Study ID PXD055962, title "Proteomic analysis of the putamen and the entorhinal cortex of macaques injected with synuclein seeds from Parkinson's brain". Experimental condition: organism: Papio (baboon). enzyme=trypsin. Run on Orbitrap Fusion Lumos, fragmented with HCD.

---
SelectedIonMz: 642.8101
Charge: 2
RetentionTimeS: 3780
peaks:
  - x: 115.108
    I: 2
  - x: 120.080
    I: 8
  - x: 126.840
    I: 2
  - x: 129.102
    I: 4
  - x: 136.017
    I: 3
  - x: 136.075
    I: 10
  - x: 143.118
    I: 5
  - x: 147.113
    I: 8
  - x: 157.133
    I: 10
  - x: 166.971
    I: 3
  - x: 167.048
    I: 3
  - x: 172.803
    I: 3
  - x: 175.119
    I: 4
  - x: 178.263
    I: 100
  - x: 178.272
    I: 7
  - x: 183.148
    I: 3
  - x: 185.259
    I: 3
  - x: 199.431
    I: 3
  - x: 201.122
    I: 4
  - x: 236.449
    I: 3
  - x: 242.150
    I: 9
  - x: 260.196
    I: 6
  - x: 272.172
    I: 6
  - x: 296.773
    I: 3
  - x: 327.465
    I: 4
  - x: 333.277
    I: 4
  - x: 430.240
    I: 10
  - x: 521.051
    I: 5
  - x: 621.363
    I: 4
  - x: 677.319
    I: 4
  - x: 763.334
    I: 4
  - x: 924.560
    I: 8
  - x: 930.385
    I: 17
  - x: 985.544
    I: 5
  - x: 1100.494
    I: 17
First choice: ALGITDMFDSSK (90%)
Elemental formula: C55H89N13O20S
Calculated monoisotopic mass: 1283.6068 Da
Precursor error: -0.9 ppm
Cleavages seen: 4 of 11
Source protein: Glia-derived nexin (SERPINE2, A0A2I3LSA4)
Interpreted peaks:
ion	m/z
y1+ +K	147.11
y8+	930.39
y10+ +GI	1100.49
b3+ +ALG	242.15
y1-H2O+	129.10
a2+	157.13
Imm-F	120.08